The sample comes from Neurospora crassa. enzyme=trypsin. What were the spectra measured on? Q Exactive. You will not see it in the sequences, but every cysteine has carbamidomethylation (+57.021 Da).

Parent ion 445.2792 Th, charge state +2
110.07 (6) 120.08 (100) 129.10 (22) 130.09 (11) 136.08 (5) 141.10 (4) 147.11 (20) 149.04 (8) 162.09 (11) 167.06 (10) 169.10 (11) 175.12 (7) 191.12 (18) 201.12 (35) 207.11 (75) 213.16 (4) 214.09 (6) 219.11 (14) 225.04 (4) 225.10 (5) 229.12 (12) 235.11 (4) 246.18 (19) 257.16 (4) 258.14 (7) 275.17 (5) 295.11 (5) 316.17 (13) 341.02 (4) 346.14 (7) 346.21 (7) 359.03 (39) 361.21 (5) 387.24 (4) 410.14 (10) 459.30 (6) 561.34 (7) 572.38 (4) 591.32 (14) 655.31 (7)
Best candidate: FAVLLAQK (prob. 0.99)
Elemental formula: C43H72N10O10
Calculated mass: 888.5433 Da
Intensity explained: 39%
Cleavages seen: 6 of 7
From protein: H/ACA ribonucleoprotein complex subunit NOP10 (NCU08903, Q7S0A5)
Taxon: Neurospora crassa
Order taken from the database: F1-A2
Peaks accounted for:
120.08 → immonium F
129.10 → y1-H2O
130.09 → y1-NH3
147.11 → y1
191.12 → a2
219.11 → b2
257.16 → y2-H2O
258.14 → y2-NH3
275.17 → y2
346.21 → y3
459.30 → y4
572.38 → y5